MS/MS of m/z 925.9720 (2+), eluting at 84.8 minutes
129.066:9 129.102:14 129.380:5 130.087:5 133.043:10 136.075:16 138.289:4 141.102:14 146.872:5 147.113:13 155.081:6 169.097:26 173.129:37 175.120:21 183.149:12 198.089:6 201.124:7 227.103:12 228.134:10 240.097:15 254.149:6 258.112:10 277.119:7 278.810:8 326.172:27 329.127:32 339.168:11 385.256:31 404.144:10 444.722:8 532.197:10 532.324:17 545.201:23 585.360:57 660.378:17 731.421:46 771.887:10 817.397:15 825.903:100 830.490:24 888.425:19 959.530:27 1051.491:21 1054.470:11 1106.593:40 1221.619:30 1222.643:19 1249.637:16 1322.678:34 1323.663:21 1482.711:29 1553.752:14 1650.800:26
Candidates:
- SIPAC(cam)TDFEVAQFPLR (0.99)
PTMs: carbamidomethylation on C5 | Theoretical neutral mass: 1849.9033 Da | Mass error: +14.1 ppm | Backbone bonds with an ion: 13 of 15 | Source protein: SPARC-like protein 1 (Sparcl1, P70663) | Position in protein: 497-512 | Observed mass: 1849.929 Da
Matched peaks:
y1: 175.12
y3: 385.26
y4: 532.32
y5: 660.38
y6: 731.42
y7: 830.49
y8: 959.53
y9: 1106.59
y10: 1221.62
y11: 1322.68
y12: 1482.71
y13: 1553.75
y14: 1650.80
y14(2+): 825.90
b2: 201.12
y14-17(2+): 817.40
a2: 173.13
int. PA-28: 141.10
int. PA: 169.10
int. FE: 277.12
int. PAC(cam): 329.13
int. PAC(cam)TD: 545.20
imm C(cam): 133.04

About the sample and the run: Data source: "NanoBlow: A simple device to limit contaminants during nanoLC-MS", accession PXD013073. Sample: Mus musculus. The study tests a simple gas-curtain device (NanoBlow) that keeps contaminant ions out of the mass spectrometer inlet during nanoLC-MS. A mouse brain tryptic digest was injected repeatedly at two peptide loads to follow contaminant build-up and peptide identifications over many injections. Cleavage enzyme: trypsin. Mass spectrometer Q Exactive, fragmentation HCD.